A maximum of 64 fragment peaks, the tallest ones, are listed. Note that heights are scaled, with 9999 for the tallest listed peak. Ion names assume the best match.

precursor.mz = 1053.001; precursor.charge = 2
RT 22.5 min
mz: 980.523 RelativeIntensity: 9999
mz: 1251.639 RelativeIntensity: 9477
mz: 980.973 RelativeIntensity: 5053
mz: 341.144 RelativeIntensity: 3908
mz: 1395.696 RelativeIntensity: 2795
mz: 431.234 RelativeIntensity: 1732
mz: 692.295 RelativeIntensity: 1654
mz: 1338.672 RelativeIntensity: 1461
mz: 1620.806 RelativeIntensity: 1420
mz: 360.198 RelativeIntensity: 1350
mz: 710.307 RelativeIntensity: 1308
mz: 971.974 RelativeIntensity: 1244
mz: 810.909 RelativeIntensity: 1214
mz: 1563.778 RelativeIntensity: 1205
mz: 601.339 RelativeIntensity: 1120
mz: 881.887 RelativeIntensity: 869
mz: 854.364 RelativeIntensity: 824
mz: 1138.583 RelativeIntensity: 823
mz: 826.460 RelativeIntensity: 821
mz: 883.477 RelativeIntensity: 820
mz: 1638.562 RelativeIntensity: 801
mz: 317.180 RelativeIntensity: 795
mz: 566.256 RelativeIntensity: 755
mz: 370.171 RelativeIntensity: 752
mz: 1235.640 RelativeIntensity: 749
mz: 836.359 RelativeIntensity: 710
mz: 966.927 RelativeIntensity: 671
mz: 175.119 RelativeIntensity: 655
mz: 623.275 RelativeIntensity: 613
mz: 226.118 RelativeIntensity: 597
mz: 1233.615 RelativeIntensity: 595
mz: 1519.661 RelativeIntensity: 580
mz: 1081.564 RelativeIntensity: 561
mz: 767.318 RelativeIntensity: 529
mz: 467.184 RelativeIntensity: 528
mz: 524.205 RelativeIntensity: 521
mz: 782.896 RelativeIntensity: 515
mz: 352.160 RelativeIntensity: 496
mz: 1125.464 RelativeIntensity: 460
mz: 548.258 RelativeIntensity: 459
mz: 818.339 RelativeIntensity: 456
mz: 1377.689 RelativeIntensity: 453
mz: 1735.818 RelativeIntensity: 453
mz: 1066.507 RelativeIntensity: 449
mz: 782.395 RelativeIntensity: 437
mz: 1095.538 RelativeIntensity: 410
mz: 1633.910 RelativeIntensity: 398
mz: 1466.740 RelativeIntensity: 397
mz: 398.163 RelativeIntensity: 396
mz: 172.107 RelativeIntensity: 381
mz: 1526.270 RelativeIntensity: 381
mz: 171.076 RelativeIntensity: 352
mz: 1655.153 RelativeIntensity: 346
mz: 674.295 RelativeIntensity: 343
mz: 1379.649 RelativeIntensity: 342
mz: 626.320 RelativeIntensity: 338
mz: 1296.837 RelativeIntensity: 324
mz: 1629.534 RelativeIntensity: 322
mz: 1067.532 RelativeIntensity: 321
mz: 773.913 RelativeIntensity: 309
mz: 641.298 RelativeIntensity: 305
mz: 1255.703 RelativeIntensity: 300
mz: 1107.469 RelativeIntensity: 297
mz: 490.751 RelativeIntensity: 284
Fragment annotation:
- 175.119: y1 +R
- 360.198: y3 +GQ
- 431.234: y4 +A
- 601.339: y6 +GI
- 826.460: y8 +PQ
- 883.477: y9 +G
- 980.523: y10 +P
- 1081.564: y11 +T
- 1138.583: y12 +G
- 1251.639: y13 +P[Oxidation]
- 626.320: y13++
- 1338.672: y14 +S
- 1395.696: y15 +G
- 1466.740: y16 +A
- 1563.778: y17 +P
- 782.395: y17++
- 1620.806: y18 +G
- 810.909: y18++
- 1735.818: y19 +D
- 980.973: y22++ +PGA
- 370.171: b5
- 710.307: b9
- 767.318: b10 +G
- 854.364: b11 +S
- 1125.464: b14 +P[Oxidation]GT
- 1233.615: y13-H2O
- 1377.689: y15-H2O
- 971.974: y22-H2O++
- 352.160: b5-H2O
- 467.184: b6-H2O
- 524.205: b7-H2O
- 692.295: b9-H2O
- 836.359: b11-H2O
- 1107.469: b14-H2O
- 171.076: internal-P[Oxidation]G
- 226.118: internal-PQ
- 341.144: internal-PGAD
- 398.163: internal-PGADG
- 782.896: y17++ isotope
Match: GSPGADGPAGSP[Oxidation]GTPGPQGIAGQR (high)
Elemental formula: C86H137N29O33 | Backbone bonds with an ion: 17 of 23 | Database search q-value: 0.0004 | Order not fixed by the main ion series: G1-S2, P3-A5, P17-Q18, G19-I20, G22-Q23

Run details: Protein digestion was performed with trypsin. For these measurements the instrument was LTQ Orbitrap Velos.